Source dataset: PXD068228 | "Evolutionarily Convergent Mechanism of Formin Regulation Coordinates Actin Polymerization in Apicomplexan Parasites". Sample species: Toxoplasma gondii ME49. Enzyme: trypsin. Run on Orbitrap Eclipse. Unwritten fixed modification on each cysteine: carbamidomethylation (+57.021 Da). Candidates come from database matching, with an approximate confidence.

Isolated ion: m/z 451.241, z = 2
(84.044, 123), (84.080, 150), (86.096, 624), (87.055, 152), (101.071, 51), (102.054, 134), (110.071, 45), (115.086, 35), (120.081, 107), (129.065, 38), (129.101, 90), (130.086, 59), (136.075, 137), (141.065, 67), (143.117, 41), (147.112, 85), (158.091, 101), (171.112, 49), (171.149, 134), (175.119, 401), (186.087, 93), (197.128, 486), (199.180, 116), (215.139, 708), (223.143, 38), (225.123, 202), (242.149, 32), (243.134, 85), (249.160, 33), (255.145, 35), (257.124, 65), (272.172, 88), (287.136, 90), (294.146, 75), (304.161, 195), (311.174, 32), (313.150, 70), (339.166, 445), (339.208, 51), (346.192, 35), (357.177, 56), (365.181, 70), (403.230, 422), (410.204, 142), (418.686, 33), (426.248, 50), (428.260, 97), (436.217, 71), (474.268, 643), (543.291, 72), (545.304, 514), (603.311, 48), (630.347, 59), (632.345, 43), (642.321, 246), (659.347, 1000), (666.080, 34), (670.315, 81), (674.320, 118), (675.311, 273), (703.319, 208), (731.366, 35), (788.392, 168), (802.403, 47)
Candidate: LGQEGLER
Reliability: weak
Alternative assignments: LQDQIER, very weak
Precursor neutral mass: 900.467 Da
Fragment assignments (first sequence): y1 175.12; y2 304.16; y4 474.27; y5 603.31; y6 731.37; y7 788.39; b2 171.11; y1-NH3 158.09; y2-NH3 287.14; y6-H2O^2+ 357.18; b4-H2O 410.20; a2 143.12; imm E-H2O 84.04; imm L/I 86.10; imm Q 101.07; imm E 102.05